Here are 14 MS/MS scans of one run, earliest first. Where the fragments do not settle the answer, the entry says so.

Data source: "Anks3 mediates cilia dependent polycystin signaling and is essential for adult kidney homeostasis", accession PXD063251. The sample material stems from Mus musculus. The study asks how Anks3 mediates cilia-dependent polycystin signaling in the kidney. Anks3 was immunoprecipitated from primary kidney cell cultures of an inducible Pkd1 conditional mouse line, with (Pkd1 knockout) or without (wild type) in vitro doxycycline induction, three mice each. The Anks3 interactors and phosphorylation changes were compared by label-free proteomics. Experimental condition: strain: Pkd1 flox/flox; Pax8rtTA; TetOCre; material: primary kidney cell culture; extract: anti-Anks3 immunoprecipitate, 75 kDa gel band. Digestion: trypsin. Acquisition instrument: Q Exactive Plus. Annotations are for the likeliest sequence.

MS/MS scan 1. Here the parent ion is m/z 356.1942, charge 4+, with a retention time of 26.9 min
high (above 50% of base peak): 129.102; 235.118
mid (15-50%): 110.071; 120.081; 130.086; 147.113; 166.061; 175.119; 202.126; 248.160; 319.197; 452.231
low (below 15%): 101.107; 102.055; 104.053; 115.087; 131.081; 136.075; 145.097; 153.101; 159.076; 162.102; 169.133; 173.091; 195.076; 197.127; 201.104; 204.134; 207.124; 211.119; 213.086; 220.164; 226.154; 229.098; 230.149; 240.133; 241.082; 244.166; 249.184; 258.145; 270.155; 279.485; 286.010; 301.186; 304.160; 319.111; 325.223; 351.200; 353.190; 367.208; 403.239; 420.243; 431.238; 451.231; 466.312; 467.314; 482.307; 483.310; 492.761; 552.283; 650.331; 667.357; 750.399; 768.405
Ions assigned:
b2	235.118
y1-H2O	129.102
y1	147.113
y1-NH3	130.086
y3	319.197
y2	248.160
H immonium	110.071
y4	420.243
a2	207.124
internal PV-CO	169.133
internal TA	173.091
y3-H2O	301.186
y2-H2O	230.149
b10++	552.283
b4	431.238
internal PV	197.127
internal TA-CO	145.097
internal PVK	325.223
internal PVKPMN	667.357
b9-H2O++	492.761
internal PM-CO	201.104
internal KP	226.154
internal PM	229.098
M immonium	104.053
K immonium	101.107
Rank 1: PHPVKPMNTTATK
Estimated probability: 99%
Modifications: none
Precursor error: -1.4 ppm
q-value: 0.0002
Protein: Rab11 family-interacting protein 1 (Rab11fip1, Q9D620)
Residues: 538-550
Neutral mass: 1420.748 Da

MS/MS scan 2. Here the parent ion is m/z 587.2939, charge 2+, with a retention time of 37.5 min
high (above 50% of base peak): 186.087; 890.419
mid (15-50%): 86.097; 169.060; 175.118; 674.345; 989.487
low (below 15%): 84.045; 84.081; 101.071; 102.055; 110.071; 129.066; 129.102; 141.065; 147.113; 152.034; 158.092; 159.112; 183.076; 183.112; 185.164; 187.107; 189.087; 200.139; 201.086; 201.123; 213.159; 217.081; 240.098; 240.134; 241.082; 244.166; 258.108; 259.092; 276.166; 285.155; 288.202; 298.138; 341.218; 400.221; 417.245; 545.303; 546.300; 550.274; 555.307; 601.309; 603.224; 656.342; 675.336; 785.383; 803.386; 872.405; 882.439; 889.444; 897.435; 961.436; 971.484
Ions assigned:
b2	186.087
b2-NH3	169.060
L/I immonium	86.097
y5	674.345
y1	175.118
y2	288.202
b3	285.155
y4	545.303
E-H2O immonium	84.045
y3	417.245
E immonium	102.055
Q immonium	101.071
a2	158.092
y7-NH3	872.405
internal VS	187.107
internal QE-H2O	240.098
y6-NH3	785.383
internal QE	258.108
y8-NH3	971.484
internal VS-CO	159.112
y7	889.444
y3-NH3	400.221
y9-NH3++	550.274
Rank 1: GQVSQEQELR
Estimated probability: 90%
Modifications: none
Precursor error: -4.5 ppm
Neutral mass: 1172.573 Da

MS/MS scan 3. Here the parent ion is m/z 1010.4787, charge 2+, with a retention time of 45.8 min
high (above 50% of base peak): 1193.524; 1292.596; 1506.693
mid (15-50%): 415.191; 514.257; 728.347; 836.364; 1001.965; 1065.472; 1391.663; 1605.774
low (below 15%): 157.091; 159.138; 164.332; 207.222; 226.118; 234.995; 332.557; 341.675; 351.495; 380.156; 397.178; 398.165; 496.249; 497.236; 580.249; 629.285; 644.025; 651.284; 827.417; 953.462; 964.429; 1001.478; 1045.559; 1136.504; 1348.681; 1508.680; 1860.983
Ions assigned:
y12	1193.524
y13	1292.596
y15	1506.693
b5	514.257
y16	1605.774
b7	728.347
y10	1065.472
precursor-NH3++	1001.965
y14	1391.663
y8	836.364
b4	415.191
y9	964.429
b6	629.285
b5-NH3	497.236
b4-NH3	398.165
precursor-H2O++	1001.478
b5-H2O	496.249
b8	827.417
y11	1136.504
y6	651.284
y5	580.249
b4-H2O	397.178
Rank 1: DGNKVDVVGATQGQAGSC(cam)SR(me)
Estimated probability: 85%
Modifications: carbamidomethylation on C18 and methylation on R20
Precursor error: -0.6 ppm
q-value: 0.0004
Protein: Eukaryotic translation initiation factor 4B (Eif4b, Q8BGD9)
Residues: 526-545
Neutral mass: 2018.943 Da

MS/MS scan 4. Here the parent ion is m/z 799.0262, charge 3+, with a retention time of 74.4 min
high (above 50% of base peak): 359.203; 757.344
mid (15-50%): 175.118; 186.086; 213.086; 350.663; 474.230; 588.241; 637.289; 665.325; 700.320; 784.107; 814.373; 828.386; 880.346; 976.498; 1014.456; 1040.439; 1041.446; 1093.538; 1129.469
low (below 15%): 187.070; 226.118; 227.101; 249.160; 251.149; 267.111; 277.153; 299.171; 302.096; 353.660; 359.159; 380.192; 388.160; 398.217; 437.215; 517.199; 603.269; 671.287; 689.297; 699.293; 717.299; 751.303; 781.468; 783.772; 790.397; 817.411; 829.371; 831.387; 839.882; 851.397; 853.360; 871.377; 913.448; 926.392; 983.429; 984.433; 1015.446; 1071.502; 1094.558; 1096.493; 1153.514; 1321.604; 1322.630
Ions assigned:
y3	359.203
y7	757.344
y8	828.386
y1	175.118
y6	700.320
y10	1014.456
y11	1129.469
y6++	350.663
y4	474.230
internal DP	213.086
internal QG	186.086
b9	814.373
b8-H2O	699.293
b13	1153.514
internal PGPQ	380.192
internal PQ	226.118
y5	603.269
y17++	839.882
b8	717.299
b12	1096.493
internal GDE	302.096
b10	871.377
internal EP	227.101
internal GE	187.070
internal QGL	299.171
y17-NH3++	831.387
b10-H2O	853.360
internal PGPQG	437.215
Rank 1: SGIGTGDEPGPQGLN(deam)GEAGPEDPSR
Estimated probability: 40%
Neutral mass: 2394.057 Da

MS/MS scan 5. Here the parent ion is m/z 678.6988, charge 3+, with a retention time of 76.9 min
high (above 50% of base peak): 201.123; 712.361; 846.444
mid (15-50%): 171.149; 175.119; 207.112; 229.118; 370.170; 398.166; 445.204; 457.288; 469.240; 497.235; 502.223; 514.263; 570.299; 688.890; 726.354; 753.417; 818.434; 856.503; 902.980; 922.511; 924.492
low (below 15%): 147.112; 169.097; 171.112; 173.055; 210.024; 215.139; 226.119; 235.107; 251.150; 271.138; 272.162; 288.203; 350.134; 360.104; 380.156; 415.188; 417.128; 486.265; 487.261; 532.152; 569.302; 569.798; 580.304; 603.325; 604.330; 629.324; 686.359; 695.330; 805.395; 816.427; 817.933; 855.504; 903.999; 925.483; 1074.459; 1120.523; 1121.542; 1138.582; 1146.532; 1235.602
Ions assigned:
y16++	846.444
a2	201.123
b2	229.118
y4	457.288
y13++	688.890
y1	175.119
y14++	753.417
y17++	902.980
y15++ isotope	818.434
y9	922.511
y15++	817.933
Rank 1: DLLGEEGLQRPGPVDGKPR isolated at M+1
Estimated probability: 90%
Modifications: none
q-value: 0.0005
Protein: Ankyrin repeat domain-containing protein SOWAHB (Sowahb, Q8BZW2)
Residues: 79-97
Neutral mass: 2033.075 Da (M+1 peak)

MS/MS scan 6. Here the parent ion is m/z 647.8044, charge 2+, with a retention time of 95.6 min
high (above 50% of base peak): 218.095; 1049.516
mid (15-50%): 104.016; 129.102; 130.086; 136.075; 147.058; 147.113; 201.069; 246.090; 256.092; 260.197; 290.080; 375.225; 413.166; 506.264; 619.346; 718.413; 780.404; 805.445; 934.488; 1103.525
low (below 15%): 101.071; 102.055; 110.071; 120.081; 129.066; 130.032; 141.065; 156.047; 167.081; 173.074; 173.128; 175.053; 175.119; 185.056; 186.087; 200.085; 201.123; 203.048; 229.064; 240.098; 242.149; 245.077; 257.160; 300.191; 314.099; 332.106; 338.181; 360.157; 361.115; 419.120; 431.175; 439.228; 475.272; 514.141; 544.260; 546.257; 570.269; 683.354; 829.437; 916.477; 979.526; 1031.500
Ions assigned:
a2	218.095
y9	1049.516
y2	260.197
b2	246.090
y5	619.346
y7	805.445
y1-H2O	129.102
y1	147.113
y4	506.264
y3	375.225
y8	934.488
y6	718.413
internal C(pam)D	290.080
y1-NH3	130.086
internal LMD	360.157
b3	361.115
internal DESV	431.175
internal DES-H2O	314.099
E immonium	102.055
internal C(pam)DE	419.120
internal DE	245.077
y8-H2O	916.477
internal SVL	300.191
y9-H2O	1031.500
internal DES	332.106
Rank 1: AC(pam)DESVLMDLK
Estimated probability: 75%
Neutral mass: 1293.594 Da

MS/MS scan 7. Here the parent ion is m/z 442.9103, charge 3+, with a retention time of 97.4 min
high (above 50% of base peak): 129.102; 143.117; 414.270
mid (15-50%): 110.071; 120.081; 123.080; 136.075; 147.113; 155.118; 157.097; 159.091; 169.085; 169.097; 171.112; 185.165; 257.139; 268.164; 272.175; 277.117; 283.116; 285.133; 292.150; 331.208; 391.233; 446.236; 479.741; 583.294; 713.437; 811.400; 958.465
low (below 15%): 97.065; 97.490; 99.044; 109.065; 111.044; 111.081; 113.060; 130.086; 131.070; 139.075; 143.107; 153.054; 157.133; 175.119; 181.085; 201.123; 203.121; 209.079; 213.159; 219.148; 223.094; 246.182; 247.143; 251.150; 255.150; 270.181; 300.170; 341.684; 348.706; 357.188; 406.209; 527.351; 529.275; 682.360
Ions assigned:
a2	129.102
F immonium	120.081
y4	446.236
y8++	479.741
y3	331.208
y5	583.294
H immonium	110.071
y5++	292.150
y8	958.465
b2	157.097
y7	811.400
y1	175.119
y6	682.360
y7++	406.209
y6++	341.684
b3	270.181
y9++	529.275
Rank 1: GVLVFEVHN(deam)GVR
Estimated probability: 99%
Modifications: deamidation on N9
Precursor error: -0.1 ppm
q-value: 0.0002
Protein: Tyrosine-protein phosphatase non-receptor type 13 (Ptpn13, Q64512)
Residues: 794-805
Neutral mass: 1325.709 Da

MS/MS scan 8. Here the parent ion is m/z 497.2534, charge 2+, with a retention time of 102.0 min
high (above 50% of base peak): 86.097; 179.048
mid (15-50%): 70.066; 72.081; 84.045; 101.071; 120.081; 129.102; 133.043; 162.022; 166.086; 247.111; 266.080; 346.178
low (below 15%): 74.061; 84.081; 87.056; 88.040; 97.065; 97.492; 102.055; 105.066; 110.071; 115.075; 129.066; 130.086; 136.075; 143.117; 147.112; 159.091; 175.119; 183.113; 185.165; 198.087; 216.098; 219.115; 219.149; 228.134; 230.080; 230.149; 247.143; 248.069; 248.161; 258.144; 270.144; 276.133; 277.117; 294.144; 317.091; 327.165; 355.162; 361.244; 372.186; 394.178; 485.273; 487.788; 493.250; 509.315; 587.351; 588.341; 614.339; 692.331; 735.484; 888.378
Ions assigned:
L/I immonium	86.097
F immonium	120.081
y1	166.086
Q immonium	101.071
Q-NH3 immonium	84.045
y2-NH3	277.117
y2-H2O	276.133
b5	485.273
b4	372.186
N immonium	87.056
a3	230.149
b4-NH3	355.162
y2	294.144
b3	258.144
Rank 1: SGLNLQSQF
Estimated probability: 80%
Neutral mass: 992.492 Da

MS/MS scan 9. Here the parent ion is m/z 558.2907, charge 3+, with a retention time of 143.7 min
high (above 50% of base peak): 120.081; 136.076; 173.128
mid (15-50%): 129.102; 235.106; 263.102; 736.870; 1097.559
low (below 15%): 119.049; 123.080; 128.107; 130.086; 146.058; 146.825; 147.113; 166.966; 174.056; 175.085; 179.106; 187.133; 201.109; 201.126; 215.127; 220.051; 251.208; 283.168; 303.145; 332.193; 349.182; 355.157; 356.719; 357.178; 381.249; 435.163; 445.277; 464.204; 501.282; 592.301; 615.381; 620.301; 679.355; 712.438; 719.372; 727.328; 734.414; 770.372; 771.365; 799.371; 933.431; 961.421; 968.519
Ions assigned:
a2	173.128
F immonium	120.081
Y immonium	136.076
y1-H2O	129.102
internal AY	235.106
internal DF	263.102
y10	1097.559
y13++	736.870
y1	147.113
a8	933.431
y6	615.381
b6	727.328
y7++	356.719
y7	712.438
b2	201.126
y3	332.193
y12++	679.355
b8	961.421
y4	445.277
internal PGIL	381.249
y1-NH3	130.086
Rank 1: TVDFLEAYPGILGQK + a sodium ion in place of a proton (+21.982 Da) (site open)
Estimated probability: 90%
Protein: Peroxisomal acyl-coenzyme A oxidase 3 (Acox3, Q9EPL9)
Residues: 485-499
Neutral mass: 1671.850 Da

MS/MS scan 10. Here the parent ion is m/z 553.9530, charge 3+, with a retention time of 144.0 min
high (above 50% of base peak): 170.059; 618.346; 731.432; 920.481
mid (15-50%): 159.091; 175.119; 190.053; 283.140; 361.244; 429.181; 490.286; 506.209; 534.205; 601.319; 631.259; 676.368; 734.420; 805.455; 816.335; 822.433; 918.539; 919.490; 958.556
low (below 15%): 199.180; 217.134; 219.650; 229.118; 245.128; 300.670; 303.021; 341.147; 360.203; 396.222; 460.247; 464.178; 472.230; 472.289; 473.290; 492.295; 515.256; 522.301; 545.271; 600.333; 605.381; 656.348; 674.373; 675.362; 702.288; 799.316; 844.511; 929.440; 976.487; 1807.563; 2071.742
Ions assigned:
y6	731.432
y5	618.346
b4	534.205
b7	816.335
internal PAN	283.140
y5-NH3	601.319
y4	490.286
b5	631.259
y8	958.556
y3	361.244
a4	506.209
y7	844.511
b2	229.118
b6	702.288
internal PANI	396.222
b7-NH3	799.316
y5-H2O	600.333
y5-H2O++	300.670
Rank 1: IDMC(pam)PANILQETLK
Estimated probability: 75%
Neutral mass: 1658.837 Da

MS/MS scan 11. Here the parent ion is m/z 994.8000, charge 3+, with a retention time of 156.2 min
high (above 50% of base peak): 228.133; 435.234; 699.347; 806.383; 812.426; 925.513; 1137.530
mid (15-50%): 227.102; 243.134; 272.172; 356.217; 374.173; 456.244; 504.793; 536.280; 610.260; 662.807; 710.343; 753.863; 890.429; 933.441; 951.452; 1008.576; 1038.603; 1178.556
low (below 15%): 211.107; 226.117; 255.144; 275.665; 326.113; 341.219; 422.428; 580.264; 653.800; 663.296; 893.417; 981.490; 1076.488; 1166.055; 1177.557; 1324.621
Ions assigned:
y10	1137.530
y7	806.383
b10	951.452
y5	610.260
b10-H2O	933.441
b13++	662.807
b15-H2O++	753.863
b12 isotope	1178.556
b14-H2O++	710.343
internal PEF	374.173
y2	326.113
b13	1324.621
y8	893.417
b12	1177.557
b13-H2O++	653.800
b12-H2O++	580.264
Rank 1: ATGPHDTLGTPEFLSSSFPFSPVGNLC(triox)R
Estimated probability: 40%
Neutral mass: 2981.378 Da

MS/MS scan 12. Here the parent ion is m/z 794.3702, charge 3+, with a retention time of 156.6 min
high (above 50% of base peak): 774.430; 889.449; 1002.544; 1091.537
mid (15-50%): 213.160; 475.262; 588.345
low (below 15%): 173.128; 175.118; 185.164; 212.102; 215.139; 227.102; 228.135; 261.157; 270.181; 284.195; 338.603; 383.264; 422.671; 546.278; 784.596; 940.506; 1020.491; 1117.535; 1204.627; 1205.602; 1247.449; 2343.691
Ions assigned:
y7	889.449
y8	1002.544
y6	774.430
y5	588.345
y4	475.262
y1	175.118
b13-H2O	1247.449
internal LN	228.135
Rank 1: AGESSDDVTNSDSIIDWLNSVR isolated at M+1
Estimated probability: 90%
Modifications: none
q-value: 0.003
Protein: E3 ubiquitin-protein ligase RLIM (Rlim, Q9WTV7)
Residues: 84-105
Neutral mass: 2380.089 Da (M+1 peak)

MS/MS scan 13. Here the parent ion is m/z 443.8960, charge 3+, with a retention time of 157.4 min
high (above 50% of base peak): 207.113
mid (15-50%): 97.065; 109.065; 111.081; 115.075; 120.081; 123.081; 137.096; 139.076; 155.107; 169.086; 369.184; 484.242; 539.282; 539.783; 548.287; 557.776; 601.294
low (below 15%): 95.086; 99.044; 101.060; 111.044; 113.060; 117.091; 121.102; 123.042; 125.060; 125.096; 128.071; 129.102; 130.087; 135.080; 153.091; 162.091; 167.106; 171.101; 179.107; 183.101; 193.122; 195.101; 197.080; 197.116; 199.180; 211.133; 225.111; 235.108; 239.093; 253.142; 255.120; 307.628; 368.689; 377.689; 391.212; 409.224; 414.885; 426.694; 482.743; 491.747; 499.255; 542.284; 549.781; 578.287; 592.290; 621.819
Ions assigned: none made
Rank 1: unidentified
Neutral mass: 1328.666 Da

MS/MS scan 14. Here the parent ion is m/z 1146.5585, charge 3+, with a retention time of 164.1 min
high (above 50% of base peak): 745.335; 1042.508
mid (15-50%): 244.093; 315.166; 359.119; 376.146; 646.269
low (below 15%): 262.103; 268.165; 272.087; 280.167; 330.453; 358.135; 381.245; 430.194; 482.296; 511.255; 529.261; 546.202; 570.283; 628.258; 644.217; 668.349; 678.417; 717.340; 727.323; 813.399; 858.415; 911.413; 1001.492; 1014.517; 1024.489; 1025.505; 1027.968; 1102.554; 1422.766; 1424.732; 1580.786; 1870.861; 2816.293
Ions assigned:
b7	745.335
b10	1042.508
y2-H2O	244.093
y3	376.146
y3-NH3	359.119
b3	315.166
b6	646.269
b10-H2O	1024.489
internal PLG	268.165
a7	717.340
b7-H2O	727.323
a10	1014.517
y2	262.103
y3-H2O	358.135
b6-H2O	628.258
b14	1422.766
internal PLGLT	482.296
b4	430.194
b9-H2O	911.413
b11++	570.283
Rank 1: KADDSEVPSLPLGLTGAFEDTSFASLSNLVNEN
Estimated probability: 90%
Modifications: none
Precursor error: +0.4 ppm
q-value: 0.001
Protein: ATP-dependent RNA helicase DDX18 (Ddx18, Q8K363)
Residues: 147-179
Neutral mass: 3436.654 Da